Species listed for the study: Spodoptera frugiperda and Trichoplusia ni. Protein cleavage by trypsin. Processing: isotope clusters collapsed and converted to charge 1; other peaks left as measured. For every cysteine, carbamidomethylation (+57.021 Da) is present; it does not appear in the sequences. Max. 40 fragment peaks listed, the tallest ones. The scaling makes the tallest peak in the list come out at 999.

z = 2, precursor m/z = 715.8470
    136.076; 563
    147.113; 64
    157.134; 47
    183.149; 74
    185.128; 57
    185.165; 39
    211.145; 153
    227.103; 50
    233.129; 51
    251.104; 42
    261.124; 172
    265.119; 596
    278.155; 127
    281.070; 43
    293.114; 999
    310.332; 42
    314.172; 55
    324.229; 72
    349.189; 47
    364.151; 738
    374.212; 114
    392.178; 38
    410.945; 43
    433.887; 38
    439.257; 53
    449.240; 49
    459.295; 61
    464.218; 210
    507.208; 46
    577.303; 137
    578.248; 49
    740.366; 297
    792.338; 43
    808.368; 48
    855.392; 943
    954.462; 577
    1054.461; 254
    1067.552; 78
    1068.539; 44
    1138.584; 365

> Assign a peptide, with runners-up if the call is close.
YEALVN[+0.9840]YIDAMK
Match probability: 99%

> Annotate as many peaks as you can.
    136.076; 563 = Imm-Y
    147.113; 64 = y1
    157.134; 47 = internal AL-CO
    183.149; 74 = n/a
    185.128; 57 = internal AL
    185.165; 39 = n/a
    211.145; 153 = n/a
    227.103; 50 = n/a
    233.129; 51 = n/a
    251.104; 42 = n/a
    261.124; 172 = y2-NH3
    265.119; 596 = a2
    278.155; 127 = y2
    281.070; 43 = n/a
    293.114; 999 = b2
    310.332; 42 = n/a
    314.172; 55 = internal EAL
    324.229; 72 = n/a
    349.189; 47 = y3
    364.151; 738 = b3
    374.212; 114 = n/a
    392.178; 38 = n/a
    410.945; 43 = n/a
    433.887; 38 = n/a
    439.257; 53 = n/a
    449.240; 49 = n/a
    459.295; 61 = n/a
    464.218; 210 = y4
    507.208; 46 = internal N[+0.9840]YID
    577.303; 137 = y5
    578.248; 49 = n/a
    740.366; 297 = y6
    792.338; 43 = n/a
    808.368; 48 = n/a
    855.392; 943 = y7
    954.462; 577 = y8
    1054.461; 254 = n/a
    1067.552; 78 = y9
    1068.539; 44 = n/a
    1138.584; 365 = y10